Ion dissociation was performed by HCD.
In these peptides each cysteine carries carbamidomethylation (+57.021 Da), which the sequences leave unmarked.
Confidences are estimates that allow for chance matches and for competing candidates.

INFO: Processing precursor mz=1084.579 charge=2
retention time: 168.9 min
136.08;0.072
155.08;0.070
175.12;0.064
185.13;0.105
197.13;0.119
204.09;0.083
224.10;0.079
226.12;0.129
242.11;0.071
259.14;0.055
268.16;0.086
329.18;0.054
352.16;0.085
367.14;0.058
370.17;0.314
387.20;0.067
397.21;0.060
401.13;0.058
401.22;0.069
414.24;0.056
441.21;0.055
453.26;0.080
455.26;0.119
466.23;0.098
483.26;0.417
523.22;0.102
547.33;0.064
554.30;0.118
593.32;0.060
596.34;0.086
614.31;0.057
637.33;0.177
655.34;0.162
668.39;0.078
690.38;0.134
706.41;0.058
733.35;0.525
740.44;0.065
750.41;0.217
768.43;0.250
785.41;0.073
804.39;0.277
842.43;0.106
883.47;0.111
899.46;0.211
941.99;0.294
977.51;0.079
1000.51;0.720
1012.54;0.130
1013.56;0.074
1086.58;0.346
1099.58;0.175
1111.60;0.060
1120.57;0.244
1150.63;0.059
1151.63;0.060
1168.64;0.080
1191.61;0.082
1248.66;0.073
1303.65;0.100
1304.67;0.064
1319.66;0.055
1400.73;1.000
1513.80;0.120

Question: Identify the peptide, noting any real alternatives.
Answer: LTAPGSQLPGFVPVAPICTDK, 0.99

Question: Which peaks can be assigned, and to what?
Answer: 523.22 (y4); 733.35 (y6); 804.39 (y7); 1000.51 (y9); 1099.58 (y10); 1400.73 (y13); 1513.80 (y14); 941.99 (y18++); 977.51 (y19++); 655.34 (b7); 768.43 (b8); 1168.64 (b12); 197.13 (b2-H2O); 268.16 (b3-H2O); 637.33 (b7-H2O); 750.41 (b8-H2O); 1150.63 (b12-H2O); 1248.66 (b13-NH3); 155.08 (internal-PG); 224.10 (internal-PGS-H2O); 226.12 (internal-APG); 242.11 (internal-PGS); 329.18 (internal-SQL); 370.17 (internal-PGSQ); 401.22 (internal-PGFV); 483.26 (internal-PGSQL); 1151.63 (b12-H2O iso1)

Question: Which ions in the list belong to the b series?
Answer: b7, b8 and b12.